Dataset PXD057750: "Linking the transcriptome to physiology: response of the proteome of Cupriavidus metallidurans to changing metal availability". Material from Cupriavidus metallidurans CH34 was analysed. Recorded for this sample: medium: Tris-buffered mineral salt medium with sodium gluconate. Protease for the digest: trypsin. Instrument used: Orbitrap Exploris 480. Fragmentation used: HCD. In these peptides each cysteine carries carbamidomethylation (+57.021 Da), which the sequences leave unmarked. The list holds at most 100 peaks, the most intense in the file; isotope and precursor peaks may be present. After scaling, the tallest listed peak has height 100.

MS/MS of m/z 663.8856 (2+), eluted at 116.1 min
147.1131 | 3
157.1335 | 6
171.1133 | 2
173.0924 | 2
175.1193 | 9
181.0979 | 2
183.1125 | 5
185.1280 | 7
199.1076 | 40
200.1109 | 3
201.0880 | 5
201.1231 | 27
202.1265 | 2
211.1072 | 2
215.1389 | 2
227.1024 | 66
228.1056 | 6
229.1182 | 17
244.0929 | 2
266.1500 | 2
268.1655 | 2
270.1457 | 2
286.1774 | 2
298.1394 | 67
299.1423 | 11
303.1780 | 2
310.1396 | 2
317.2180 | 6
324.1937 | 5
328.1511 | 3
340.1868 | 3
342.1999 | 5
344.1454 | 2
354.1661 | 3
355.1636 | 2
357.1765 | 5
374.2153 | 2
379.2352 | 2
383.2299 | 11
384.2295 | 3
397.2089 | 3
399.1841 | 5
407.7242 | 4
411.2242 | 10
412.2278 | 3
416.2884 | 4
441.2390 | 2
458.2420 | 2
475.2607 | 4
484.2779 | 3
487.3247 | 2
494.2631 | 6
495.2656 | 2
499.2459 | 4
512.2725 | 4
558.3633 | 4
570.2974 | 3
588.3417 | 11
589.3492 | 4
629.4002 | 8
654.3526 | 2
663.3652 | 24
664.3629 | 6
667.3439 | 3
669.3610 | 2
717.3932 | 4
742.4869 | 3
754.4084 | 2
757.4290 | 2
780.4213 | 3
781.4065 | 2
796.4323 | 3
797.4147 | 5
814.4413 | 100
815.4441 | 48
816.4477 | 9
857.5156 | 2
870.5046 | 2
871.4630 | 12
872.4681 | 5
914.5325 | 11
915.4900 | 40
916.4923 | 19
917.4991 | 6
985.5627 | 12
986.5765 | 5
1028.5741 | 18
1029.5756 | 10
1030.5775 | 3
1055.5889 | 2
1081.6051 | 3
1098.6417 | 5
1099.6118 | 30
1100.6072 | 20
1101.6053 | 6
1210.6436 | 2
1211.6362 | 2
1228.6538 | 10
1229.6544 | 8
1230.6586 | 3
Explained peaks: 147.1131 [y1 +K]; 317.2180 [y3 +GL]; 416.2884 [y4 +V]; 487.3247 [y5 +A]; 558.3633 [y6 +A]; 629.4002 [y7 +A]; 742.4869 [y8 +I]; 857.5156 [y9 +D]; 914.5325 [y10 +G]; 985.5627 [y11 +A]; 1098.6417 [y12 +L]; 229.1182 [b2 +EV]; 342.1999 [b3 +L]; 484.2779 [y11-18^2]; 211.1072 [b2-18]; 324.1937 [b3-18]; 201.1231 [a2]; 202.1265 [a2 M+1]
Assignment: EVLAGDIAAAVGLK
How sure: 99%
Elemental formula: C59H103N15O19; Precursor error: +0.9 ppm; Explained intensity: 14%; Bonds covered: 11 of 13; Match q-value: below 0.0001; Precursor neutral mass: 1325.757 Da; Residues the ladder does not order: E1-V2, G12-L13